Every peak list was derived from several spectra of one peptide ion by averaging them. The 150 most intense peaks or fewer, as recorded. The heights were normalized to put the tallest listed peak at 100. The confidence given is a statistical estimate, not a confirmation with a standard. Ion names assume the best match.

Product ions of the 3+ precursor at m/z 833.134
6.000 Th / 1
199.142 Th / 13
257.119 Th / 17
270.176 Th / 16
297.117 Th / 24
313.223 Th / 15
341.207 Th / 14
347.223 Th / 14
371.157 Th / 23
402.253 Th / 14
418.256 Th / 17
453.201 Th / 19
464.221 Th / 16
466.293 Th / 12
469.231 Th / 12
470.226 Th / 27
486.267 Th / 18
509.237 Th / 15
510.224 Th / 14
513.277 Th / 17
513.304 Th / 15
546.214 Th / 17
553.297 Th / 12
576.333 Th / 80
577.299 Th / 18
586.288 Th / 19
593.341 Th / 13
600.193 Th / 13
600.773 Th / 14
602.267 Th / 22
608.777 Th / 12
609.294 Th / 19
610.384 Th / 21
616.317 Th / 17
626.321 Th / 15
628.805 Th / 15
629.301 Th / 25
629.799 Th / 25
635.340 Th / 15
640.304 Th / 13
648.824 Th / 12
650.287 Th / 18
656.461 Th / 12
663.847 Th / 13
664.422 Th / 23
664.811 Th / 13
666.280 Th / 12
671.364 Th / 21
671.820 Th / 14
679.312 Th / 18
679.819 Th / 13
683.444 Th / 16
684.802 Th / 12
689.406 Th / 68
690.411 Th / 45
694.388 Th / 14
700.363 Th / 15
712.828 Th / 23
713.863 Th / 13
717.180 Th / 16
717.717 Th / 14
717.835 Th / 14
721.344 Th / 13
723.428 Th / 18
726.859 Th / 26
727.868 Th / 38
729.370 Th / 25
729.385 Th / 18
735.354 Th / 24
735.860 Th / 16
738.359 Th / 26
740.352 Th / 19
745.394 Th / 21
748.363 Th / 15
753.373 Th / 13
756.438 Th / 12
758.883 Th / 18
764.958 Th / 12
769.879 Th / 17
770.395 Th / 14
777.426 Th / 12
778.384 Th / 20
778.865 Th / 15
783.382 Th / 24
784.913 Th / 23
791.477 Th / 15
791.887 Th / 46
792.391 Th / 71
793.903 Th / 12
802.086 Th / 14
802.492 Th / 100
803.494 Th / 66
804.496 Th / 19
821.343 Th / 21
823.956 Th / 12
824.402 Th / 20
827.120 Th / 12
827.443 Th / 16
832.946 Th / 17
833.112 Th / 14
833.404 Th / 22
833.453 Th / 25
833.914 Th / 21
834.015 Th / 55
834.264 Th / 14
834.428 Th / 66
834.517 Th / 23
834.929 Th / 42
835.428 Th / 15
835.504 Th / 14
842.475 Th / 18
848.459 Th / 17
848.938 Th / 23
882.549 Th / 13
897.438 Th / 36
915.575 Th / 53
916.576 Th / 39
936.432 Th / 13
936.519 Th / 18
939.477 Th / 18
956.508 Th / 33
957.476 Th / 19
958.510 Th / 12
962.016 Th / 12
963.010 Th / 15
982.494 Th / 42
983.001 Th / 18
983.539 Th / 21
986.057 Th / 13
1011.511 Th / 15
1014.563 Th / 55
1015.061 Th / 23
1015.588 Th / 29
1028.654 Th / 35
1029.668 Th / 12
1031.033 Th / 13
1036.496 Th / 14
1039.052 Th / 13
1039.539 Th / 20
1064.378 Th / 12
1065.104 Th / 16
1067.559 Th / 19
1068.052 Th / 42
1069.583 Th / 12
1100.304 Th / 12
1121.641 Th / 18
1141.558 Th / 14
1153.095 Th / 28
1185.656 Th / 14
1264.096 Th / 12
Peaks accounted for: 347.223 y3 +LSK, 418.256 y4 +A, 576.333 y6 +AS, 689.406 y7 +L, 802.492 y8 +L, 915.575 y9 +I, 1028.654 y10 +L, 936.519 y17++, 986.057 y18++ +V, 1014.563 y19++ +G, 257.119 b4, 371.157 b5 +N, 470.226 b6 +V, 626.321 b8 +GV, 735.354 b15++, 791.887 b16++ +L, 453.201 b6-NH3, 509.237 b7-H2O, 510.224 b7-NH3, 609.294 b8-NH3, 783.382 b16-NH3++, 1067.559 b22-NH3++, 827.120 precursor-H2O+++, 827.443 precursor-NH3+++, 833.112 precursor+++, 690.411 y7 isotope, 735.860 b15++ isotope, 792.391 b16++ isotope, 803.494 y8 isotope, 804.496 y8 2nd isotope, 833.453 precursor+++ isotope, 916.576 y9 isotope, 1015.061 y19++ isotope, 1029.668 y10 isotope, 1068.052 b22-NH3++ isotope
Hits:
  GAGANVGVTENKEELLILLASALSK (90%)
Matched intensity: 35% | Cleavages seen: 12 of 24 | Order not fixed by the main ion series: G1-A4, T9-L15, A20-S21, L23-K25

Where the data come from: The sample under study is from Zea mays. MS2 fragmentation method: CID.